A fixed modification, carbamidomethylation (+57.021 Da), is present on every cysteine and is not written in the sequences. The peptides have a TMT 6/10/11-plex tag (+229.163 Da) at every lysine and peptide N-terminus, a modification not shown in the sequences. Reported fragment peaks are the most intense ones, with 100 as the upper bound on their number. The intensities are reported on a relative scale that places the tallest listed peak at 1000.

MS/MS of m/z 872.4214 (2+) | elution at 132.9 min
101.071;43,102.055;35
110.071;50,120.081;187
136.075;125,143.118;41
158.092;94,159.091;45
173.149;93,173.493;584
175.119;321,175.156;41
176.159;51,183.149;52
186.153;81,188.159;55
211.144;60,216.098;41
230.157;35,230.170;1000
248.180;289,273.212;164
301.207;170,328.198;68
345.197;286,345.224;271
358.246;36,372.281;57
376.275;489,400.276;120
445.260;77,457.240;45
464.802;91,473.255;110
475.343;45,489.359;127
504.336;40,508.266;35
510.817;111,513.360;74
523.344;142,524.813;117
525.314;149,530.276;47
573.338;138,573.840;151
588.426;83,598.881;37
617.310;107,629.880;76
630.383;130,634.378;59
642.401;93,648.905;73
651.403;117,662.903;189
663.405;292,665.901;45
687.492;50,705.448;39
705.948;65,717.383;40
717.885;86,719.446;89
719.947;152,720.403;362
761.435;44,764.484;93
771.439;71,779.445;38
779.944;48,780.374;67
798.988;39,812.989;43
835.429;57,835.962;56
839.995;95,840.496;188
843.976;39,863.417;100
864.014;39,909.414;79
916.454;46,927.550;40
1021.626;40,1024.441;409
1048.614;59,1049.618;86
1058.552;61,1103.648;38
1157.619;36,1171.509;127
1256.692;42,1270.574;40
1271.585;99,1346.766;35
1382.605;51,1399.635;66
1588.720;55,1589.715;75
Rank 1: DQGSYEDFVEGLR
Est. probability: 0.99
Could also be: none found
PTMs: only the fixed ones; Chemical formula: C73[13C]4H115N18[15N]O27; Theoretical neutral mass: 1742.8314 Da; Precursor mass error: -1.8 ppm; Backbone bonds with an ion: 11 of 12; Precursor neutral mass: 1742.828 Da; Order not fixed by the main ion series: G11-L12
Peaks accounted for:
m/z 175.12: y1
m/z 345.22: y3
m/z 573.34: y5
m/z 720.40: y6
m/z 835.43: y7
m/z 1271.59: y11
m/z 345.20: b1
m/z 473.26: b2
m/z 530.28: b3
m/z 617.31: b4
m/z 780.37: b5
m/z 909.41: b6
m/z 1024.44: b7
m/z 1171.51: b8
m/z 1270.57: b9
m/z 158.09: y1-NH3
m/z 328.20: y3-NH3
m/z 457.24: y4-NH3
m/z 1382.61: b10-NH3
m/z 445.26: a2
m/z 863.42: prec-H2O(2+)
m/z 101.07: Imm-Q
m/z 102.06: Imm-E
m/z 120.08: Imm-F
m/z 136.08: Imm-Y
m/z 230.17: tag ion
Probable co-eluting peptide: KQFGEPLANNQYLQFK, charge 3, m/z 871.50; its peaks: y1 376.28, y2 523.34, y3 651.40, y4 764.48, y5 927.55, b5 1048.61

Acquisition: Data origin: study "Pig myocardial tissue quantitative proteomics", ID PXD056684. The sample was sourced from Sus scrofa domesticus. Protein digestion was performed with trypsin. Acquisition details: instrument Orbitrap Fusion, fragmentation HCD.